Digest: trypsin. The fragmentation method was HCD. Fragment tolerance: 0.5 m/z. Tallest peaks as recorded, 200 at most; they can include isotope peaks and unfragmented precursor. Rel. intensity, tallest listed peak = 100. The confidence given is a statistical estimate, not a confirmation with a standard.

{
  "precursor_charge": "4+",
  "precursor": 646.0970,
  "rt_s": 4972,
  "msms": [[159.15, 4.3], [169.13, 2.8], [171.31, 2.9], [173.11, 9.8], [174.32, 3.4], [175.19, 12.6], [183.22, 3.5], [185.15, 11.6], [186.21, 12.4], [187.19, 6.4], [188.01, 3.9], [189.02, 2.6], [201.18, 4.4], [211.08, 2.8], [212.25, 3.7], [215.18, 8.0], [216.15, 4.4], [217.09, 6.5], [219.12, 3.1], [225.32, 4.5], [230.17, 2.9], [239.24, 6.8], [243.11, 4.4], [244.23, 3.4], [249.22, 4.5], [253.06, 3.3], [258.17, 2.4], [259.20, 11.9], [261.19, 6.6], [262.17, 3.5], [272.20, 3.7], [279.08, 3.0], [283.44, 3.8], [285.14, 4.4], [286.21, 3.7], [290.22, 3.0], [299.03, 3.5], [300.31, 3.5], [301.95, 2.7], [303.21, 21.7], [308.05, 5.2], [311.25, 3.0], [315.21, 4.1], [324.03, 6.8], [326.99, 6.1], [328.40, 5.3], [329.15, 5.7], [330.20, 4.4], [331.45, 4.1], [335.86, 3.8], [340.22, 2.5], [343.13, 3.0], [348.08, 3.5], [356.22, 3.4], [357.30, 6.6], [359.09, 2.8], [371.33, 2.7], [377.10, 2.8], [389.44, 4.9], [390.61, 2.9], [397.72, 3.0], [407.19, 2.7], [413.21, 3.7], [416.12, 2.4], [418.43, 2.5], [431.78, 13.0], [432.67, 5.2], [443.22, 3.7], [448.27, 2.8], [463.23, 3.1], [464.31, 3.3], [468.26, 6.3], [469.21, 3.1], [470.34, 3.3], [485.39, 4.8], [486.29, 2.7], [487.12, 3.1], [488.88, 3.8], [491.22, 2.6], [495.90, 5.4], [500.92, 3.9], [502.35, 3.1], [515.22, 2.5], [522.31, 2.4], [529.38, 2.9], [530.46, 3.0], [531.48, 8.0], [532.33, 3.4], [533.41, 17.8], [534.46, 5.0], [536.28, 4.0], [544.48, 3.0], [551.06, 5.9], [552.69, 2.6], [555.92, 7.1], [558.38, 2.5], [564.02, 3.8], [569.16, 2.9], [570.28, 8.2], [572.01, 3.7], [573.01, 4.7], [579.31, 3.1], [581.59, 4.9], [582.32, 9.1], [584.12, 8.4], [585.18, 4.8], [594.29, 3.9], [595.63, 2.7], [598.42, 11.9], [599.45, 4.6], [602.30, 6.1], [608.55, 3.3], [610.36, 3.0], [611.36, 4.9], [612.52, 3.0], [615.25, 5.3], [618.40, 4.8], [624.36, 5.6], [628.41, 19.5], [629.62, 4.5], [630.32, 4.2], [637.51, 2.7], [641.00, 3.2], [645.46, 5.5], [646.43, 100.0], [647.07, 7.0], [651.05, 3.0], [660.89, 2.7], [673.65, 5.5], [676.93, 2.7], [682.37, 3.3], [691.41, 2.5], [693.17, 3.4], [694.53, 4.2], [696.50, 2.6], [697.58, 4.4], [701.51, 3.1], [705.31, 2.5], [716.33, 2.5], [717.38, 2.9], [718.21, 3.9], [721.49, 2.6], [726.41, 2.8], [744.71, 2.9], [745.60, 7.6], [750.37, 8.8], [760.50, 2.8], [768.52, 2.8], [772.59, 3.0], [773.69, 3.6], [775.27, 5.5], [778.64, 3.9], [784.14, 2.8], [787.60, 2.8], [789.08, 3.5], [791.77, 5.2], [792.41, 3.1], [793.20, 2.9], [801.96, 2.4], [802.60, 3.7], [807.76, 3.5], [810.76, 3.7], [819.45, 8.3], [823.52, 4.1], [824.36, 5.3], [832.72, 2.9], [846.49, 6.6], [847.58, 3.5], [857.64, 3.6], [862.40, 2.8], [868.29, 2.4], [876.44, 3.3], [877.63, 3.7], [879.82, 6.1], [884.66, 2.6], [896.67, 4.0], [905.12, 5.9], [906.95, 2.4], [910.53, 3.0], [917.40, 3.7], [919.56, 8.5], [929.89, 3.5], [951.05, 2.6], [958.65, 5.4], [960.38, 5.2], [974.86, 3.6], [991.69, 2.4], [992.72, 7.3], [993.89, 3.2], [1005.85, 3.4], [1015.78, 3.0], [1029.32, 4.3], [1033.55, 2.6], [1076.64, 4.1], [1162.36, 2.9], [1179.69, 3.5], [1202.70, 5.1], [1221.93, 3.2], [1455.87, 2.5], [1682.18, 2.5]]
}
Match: KLENLPQIM(+15.99)SHLESVTVLDDKR
Conf.: 99%
Other possibilities: none
Modifications: oxidation on M9; Molecular formula: C111H189N31O37S; Calculated mass: 2580.3581 Da; Error: +0.3 ppm; Explained intensity: 16%; Bond coverage: 10 of 21; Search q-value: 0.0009; From protein: Coenzyme Q-binding protein COQ10 START domain-containing protein (DR_2377, Q9RRV8); Organism: Deinococcus radiodurans; Precursor neutral mass: 2580.359 Da
Peak annotations: 175.19 = y1, 186.21 = b3++, 303.21 = y2, 324.03 = y5++, 371.33 = b3, 468.26 = b4-NH3, 485.39 = b4, 533.41 = y4, 534.46 = y4 isotope, 598.42 = b5, 599.45 = b5 isotope, 628.41 = y5-H2O, 745.60 = y6, 750.37 = y13++, 846.49 = y7, 847.58 = y7 isotope, 992.72 = y17++